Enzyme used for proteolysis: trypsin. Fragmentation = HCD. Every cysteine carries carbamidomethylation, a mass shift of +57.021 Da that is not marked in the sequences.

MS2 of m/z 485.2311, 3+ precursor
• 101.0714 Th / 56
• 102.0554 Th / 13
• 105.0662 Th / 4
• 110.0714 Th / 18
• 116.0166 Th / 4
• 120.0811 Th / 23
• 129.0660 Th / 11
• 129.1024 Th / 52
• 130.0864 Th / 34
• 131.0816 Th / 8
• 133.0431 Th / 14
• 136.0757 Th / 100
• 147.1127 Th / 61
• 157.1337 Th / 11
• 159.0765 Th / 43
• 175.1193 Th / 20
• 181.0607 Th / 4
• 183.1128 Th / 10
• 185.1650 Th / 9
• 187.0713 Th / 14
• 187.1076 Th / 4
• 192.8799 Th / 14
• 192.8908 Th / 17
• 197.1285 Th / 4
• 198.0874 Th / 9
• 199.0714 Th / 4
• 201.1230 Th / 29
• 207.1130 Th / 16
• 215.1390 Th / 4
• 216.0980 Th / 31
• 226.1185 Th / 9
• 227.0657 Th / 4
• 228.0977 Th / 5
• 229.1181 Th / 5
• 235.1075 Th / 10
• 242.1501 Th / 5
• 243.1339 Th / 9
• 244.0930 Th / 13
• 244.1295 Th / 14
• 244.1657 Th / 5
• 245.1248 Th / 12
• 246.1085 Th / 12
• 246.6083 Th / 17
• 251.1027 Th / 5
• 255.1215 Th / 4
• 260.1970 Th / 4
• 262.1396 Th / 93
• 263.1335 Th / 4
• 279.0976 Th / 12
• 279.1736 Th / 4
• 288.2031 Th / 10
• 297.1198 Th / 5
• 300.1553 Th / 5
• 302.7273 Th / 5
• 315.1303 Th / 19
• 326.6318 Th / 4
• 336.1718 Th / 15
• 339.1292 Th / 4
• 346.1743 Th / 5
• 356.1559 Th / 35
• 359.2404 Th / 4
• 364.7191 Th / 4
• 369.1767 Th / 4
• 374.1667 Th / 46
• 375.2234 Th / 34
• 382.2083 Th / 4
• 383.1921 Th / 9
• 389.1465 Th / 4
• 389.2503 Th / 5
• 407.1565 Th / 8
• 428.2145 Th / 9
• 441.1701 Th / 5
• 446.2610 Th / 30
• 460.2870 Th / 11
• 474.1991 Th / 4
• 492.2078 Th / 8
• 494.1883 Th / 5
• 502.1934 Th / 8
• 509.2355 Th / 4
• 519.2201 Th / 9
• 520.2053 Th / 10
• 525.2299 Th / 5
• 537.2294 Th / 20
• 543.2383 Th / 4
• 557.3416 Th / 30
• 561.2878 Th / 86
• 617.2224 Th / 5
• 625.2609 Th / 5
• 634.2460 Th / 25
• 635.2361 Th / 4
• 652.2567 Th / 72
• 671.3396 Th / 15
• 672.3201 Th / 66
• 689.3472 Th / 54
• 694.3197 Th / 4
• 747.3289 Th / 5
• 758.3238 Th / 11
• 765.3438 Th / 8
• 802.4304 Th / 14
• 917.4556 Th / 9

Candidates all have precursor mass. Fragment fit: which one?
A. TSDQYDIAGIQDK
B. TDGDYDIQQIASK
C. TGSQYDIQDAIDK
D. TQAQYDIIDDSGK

C, namely TGSQYDIQDAIDK. A count of matched b and y ions gives 2 for A, 1 for B, 14 for C and 1 for D.

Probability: 0.99
Matched peaks:
| m/z | ion |
|---|---|
| 101.0714 | immonium Q |
| 129.1024 | y1-H2O+ |
| 130.0864 | y1-NH3+ |
| 131.0816 | a2+ |
| 136.0757 | immonium Y |
| 147.1127 | y1+ |
| 159.0765 | b2+ |
| 187.0713 | internal DA |
| 198.0874 | internal SQ-H2O |
| 201.1230 | internal DI-CO |
| 216.0980 | internal SQ |
| 228.0977 | b3-H2O+ |
| 229.1181 | internal DI |
| 242.1501 | internal IQ |
| 244.0930 | internal QD |
| 244.1295 | y2-H2O+ |
| 246.1085 | b3+ |
| 251.1027 | internal YD-CO |
| 262.1396 | y2+ |
| 279.0976 | internal YD |
| 300.1553 | internal DAI |
| 315.1303 | internal QDA |
| 336.1718 | y6-H2O++ |
| 346.1743 | a4+ |
| 356.1559 | b4-H2O+ |
| 374.1667 | b4+ |
| 375.2234 | y3+ |
| 407.1565 | internal QYD |
| 428.2145 | internal IQDA |
| 446.2610 | y4+ |
| 494.1883 | internal SQYD |
| 509.2355 | a5+ |
| 519.2201 | b5-H2O+ |
| 520.2053 | b5-NH3+ |
| 537.2294 | b5+ |
| 561.2878 | y5+ |
| 634.2460 | b6-H2O+ |
| 635.2361 | b6-NH3+ |
| 652.2567 | b6+ |
| 671.3396 | y6-H2O+ |
| 672.3201 | y6-NH3+ |
| 689.3472 | y6+ |
| 747.3289 | b7-H2O+ |
| 765.3438 | b7+ |
| 802.4304 | y7+ |
| 917.4556 | y8+ |